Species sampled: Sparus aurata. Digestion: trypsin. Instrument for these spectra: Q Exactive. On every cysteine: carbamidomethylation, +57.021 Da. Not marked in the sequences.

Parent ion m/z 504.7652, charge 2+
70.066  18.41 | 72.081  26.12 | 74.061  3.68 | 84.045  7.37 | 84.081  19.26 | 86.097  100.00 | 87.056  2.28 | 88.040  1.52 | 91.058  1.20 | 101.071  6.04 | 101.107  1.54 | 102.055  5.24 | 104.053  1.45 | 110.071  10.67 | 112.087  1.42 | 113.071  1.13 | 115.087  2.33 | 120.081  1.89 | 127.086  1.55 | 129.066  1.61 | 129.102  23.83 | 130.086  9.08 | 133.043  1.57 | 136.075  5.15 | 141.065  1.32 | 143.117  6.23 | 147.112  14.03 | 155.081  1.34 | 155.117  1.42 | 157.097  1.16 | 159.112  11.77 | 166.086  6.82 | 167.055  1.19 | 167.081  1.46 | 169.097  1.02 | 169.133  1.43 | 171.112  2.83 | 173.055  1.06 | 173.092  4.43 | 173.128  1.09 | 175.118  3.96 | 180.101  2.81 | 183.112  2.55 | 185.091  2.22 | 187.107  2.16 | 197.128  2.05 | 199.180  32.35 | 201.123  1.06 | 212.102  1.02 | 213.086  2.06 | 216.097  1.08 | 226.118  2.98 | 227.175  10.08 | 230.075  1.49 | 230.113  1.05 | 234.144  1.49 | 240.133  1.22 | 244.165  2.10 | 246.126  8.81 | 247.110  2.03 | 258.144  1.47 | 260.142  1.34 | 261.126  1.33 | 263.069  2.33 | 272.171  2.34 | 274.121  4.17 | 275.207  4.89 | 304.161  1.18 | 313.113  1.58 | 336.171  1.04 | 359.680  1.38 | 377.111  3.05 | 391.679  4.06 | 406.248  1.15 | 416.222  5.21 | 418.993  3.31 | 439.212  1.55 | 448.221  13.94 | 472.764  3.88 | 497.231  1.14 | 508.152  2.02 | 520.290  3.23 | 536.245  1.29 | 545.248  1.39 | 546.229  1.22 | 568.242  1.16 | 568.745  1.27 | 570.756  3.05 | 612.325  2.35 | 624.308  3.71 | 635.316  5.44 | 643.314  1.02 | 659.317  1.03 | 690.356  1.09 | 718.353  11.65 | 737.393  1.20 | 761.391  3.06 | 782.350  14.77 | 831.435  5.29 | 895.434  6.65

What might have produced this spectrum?
ILM(ox)DNMKK
Posterior probability: 99%

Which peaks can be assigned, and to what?
84.081 imm. K-NH3, 86.097 imm. L/I, 87.056 imm. N, 88.040 imm. D, 101.107 imm. K, 104.053 imm. M, 129.102 y1-H2O+, 130.086 y1-NH3+, 147.112 y1+, 199.180 a2+, 227.175 b2+, 230.075 internal DN, 260.142 internal MK, 261.126 internal LM(ox), 263.069 internal M(ox)D, 275.207 y2+, 359.680 y6-CH4SO++, 377.111 internal M(ox)DN, 391.679 y6++, 406.248 y3+, 416.222 y7-CH4SO++, 439.212 y7-H2O++, 448.221 y7++, 472.764 p-CH4SO++, 508.152 internal M(ox)DNM, 520.290 y4+, 635.316 y5+, 718.353 y6-CH4SO+, 782.350 y6+, 831.435 y7-CH4SO+, 895.434 y7+

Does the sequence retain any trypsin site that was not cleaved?
Missed sites: 1, after K7.

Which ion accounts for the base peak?
The peak at m/z 86.097 is the ion imm. L/I, which here means the immonium ion of leucine or isoleucine.

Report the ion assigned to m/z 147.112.
The signal at m/z 147.112 is annotated y1+: the last residue (K), charge 1+.